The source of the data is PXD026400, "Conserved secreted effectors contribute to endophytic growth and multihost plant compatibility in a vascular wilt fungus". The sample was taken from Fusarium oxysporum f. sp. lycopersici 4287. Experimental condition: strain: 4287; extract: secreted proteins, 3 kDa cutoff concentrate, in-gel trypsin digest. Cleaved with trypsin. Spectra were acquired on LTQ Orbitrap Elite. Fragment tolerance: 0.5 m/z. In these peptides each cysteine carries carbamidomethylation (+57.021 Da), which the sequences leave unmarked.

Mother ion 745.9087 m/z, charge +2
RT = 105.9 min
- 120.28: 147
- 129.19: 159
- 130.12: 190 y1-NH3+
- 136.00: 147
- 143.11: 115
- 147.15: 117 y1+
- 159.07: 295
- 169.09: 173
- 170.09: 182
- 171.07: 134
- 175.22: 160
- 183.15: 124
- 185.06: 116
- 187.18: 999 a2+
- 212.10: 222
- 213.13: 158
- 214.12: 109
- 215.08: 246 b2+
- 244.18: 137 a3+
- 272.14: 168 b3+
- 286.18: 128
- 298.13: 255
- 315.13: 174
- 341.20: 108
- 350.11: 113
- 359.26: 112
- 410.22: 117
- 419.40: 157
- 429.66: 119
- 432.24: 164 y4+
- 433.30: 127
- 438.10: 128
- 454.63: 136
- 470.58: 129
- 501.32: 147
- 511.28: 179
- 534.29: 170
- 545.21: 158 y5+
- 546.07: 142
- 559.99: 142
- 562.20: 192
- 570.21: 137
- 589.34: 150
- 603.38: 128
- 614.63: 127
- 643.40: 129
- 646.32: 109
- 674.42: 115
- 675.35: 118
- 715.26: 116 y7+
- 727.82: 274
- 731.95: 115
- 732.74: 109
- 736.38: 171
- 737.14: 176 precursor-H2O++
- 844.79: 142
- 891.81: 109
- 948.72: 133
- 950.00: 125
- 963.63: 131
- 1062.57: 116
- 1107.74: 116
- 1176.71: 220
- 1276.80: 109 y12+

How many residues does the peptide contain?
14 residues.

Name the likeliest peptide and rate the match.
TIGLDFEGLIADVK (confidence 0.99)

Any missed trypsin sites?
None.

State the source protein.
Aspartate aminotransferase (FOXG_12671, A0A0J9VPV0), residues 179 to 192.

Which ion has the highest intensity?
The peak at m/z 187.18 belongs to a2+, i.e. the first 2 residues (TI), charge 1+, minus CO.

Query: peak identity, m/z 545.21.
m/z 545.21 is identified as y5+, representing the last 5 residues (IADVK), charge 1+.